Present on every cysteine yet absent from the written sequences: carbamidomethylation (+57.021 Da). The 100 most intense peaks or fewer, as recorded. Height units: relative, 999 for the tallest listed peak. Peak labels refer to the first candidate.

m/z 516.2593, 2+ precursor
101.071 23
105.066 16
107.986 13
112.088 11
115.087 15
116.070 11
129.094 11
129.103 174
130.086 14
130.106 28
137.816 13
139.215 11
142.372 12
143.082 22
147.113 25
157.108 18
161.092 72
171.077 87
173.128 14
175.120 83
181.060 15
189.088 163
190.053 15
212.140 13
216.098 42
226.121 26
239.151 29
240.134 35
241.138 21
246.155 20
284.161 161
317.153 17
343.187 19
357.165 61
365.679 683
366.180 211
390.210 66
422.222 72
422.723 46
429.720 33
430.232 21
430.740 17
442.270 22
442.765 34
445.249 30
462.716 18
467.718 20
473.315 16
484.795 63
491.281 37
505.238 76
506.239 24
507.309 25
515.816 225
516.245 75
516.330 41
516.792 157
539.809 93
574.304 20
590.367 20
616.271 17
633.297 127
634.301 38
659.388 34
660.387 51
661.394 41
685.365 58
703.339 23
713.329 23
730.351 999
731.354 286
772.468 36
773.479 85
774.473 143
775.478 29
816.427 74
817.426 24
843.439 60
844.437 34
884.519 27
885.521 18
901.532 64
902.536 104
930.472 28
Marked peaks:
730.35,y_6+
365.68,y_6++
731.35,y_6+ M+1
366.18,y_6++ M+1
189.09,b_2+
284.16,b_3-H2O+
633.30,y_5+
171.08,b_2-H2O+
175.12,y_1+
505.24,y_4+
422.22,y_7++
161.09,a_2+
390.21,y_3+
357.17,y_6-NH3++
843.44,y_7+
422.72,y_7++ M+1
216.10,internal NT
634.30,y_5+ M+1
844.44,y_7+ M+1
930.47,y_8+
226.12,internal PQ
506.24,y_4+ M+1
101.07,Imm-Q
713.33,y_6-NH3+
157.11,y_1-H2O+
317.15,y_5++
616.27,y_5-NH3+
112.09,Imm-R-NH3
Best candidate: TSLPQDNTR
Estimated confidence: very high, 99%
Other candidates: none
Mods: none; Theoretical neutral mass: 1030.5043 Da; Mass error: -0.3 ppm; Share of listed intensity explained: 60%; Bond coverage: 7 of 8; Protein match: Ciliary microtubule associated protein 1B (CIMAP1B, A8MYP8); Taxon: Homo sapiens; Measured neutral mass: 1030.504 Da; Order not fixed by the main ion series: N7-T8

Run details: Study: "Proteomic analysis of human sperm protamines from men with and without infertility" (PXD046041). Sample from Homo sapiens. The sample: material: sperm; extract: acid-extracted protamines, gel bands of protamine 1 and 2. Protease used: trypsin. What were the spectra measured on? Orbitrap Fusion Lumos.